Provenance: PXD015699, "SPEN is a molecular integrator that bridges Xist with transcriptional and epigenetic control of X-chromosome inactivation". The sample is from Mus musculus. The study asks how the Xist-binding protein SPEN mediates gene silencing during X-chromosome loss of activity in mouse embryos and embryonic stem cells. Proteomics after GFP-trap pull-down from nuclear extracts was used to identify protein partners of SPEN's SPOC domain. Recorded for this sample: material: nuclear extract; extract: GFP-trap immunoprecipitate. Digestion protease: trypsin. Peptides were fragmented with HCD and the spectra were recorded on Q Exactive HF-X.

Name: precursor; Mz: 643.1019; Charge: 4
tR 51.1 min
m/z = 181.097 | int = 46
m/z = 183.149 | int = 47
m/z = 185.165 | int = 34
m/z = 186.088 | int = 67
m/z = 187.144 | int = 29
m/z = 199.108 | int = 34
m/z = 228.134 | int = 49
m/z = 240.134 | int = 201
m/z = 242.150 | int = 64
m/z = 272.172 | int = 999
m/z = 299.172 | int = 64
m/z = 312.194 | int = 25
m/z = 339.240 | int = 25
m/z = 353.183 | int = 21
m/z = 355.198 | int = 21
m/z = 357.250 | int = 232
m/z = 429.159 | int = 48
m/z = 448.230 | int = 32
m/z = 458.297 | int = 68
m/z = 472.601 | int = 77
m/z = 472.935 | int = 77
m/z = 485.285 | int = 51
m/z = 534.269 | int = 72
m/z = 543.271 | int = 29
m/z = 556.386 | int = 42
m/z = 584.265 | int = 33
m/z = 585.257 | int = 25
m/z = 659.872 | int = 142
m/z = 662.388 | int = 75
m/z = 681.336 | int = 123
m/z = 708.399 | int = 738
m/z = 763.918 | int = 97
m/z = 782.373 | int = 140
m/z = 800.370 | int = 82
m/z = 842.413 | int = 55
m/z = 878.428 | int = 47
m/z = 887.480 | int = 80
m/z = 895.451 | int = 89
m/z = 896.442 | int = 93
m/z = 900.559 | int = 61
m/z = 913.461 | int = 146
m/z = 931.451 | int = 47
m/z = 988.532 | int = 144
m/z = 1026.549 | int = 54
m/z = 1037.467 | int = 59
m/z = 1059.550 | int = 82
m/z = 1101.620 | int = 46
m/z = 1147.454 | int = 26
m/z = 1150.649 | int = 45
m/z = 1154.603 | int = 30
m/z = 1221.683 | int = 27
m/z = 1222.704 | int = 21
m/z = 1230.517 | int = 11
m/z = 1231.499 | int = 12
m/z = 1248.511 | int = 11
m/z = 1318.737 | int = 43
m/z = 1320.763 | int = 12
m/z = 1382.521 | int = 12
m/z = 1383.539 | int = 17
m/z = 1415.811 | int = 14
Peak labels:
357.250	y3
556.386	y5
900.559	y9
1150.649	y11
1221.683	y12
1318.737	y13
659.872	y13++
708.399	y14++
472.601	y14+++
800.370	b7
913.461	b8
1026.549	b9
1154.603	b10
339.240	y3-H2O
763.918	y15-NH3++
240.134	b2-H2O
584.265	b5-H2O
585.257	b5-NH3
782.373	b7-H2O
895.451	b8-H2O
896.442	b8-NH3
448.230	b8-H2O++
181.097	int TP-H2O
199.108	int TP
242.150	int LQ
312.194	int PTI
353.183	int PPAS
472.935	y14+++ isotope
Candidates, best first:
1. EKENTPTILQPPASYSGTVAKPLK | 0.90
Mods: none; Formula: C115H189N29O37; Calculated monoisotopic mass: 2568.3799 Da; Error: -0.6 ppm; Matched intensity: 52%; Bonds covered: 10 of 23; Taxon: Mus musculus; Order taken from the database: E1-T7, S14-Y15, S16-V19, A20-K21, P22-K24